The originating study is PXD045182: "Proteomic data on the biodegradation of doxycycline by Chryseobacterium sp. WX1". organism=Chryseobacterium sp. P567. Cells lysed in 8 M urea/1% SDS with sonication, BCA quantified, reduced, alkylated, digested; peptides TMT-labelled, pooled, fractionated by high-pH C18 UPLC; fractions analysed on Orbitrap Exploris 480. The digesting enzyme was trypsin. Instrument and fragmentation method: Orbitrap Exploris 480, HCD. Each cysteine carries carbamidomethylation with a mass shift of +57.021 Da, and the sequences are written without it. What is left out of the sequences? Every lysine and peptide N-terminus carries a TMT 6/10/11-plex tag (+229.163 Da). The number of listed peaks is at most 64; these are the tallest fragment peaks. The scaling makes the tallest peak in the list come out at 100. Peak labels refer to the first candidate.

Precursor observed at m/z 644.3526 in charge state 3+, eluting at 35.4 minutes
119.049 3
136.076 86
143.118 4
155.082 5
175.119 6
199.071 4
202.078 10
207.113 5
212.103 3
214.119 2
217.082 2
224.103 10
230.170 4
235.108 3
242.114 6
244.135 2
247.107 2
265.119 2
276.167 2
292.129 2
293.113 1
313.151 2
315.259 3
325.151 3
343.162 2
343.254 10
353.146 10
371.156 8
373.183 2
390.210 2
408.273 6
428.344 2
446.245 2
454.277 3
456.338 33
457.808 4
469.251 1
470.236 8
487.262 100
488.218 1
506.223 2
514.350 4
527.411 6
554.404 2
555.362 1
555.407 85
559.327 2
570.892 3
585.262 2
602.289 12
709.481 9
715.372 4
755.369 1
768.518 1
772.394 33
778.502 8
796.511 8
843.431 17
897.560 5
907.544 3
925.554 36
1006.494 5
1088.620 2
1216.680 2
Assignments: y4 487.262; imm Y 136.076; b3 555.407; b7 925.554; y7 772.394; b2 456.338; y8 843.431; y5 602.289; b1 343.254; PGS-H2O internal 224.103; b5 709.481; y4-NH3 470.236; b6 796.511; PGSE internal 371.156; b6-H2O 778.502; a3 527.411; y1 175.119; PGS internal 242.114; y9 1006.494; PG internal 155.082; a7 897.560; YA-CO internal 207.113; y6 715.372; whole tag 230.170; SE-H2O internal 199.071; YA internal 235.108; b7-H2O 907.544; PN internal 212.103; a1 315.259; y3-NH3 373.183; SE internal 217.082; a2 428.344; y5-NH3 585.262; PNT internal 313.151; YAG internal 292.129; EY-CO internal 265.119; y2 276.167; y3 390.210; b8 1088.620; b10 1216.680; y4^2 244.135; a6 768.518; y7-NH3 755.369; y4-H2O 469.251; EY internal 293.113
Peptide: LLVPGSEYAGIDPNTR (prob. 75%) / ILVPGSEYAGIDPNTR (prob. 25%)
I/L variants: identical fragment masses.
Observed mass: 1930.036 Da